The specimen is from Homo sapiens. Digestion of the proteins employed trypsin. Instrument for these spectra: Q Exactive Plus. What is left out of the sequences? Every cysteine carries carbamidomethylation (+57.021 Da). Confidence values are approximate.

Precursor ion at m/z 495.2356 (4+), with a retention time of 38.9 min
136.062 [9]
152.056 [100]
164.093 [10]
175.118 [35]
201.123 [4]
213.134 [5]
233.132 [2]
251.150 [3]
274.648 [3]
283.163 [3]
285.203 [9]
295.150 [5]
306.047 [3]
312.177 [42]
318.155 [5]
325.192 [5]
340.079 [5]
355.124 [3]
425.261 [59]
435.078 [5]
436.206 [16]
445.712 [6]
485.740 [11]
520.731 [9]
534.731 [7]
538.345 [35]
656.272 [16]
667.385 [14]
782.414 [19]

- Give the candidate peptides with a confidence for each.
  RKS(ph)QMEEVQDELIHR
Certainty: 0.99

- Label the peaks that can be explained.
  y1 (175.118) | y2 (312.177) | y3 (425.261) | y3^2 (213.134) | y4 (538.345) | y5 (667.385) | y6 (782.414) | b2 (285.203) | b8^2 (534.731) | b10^2 (656.272) | y2-17 (295.150) | y5-18^2 (325.192) | b7-98^2 (436.206) | b8-98^2 (485.740) | int(IH) (251.150)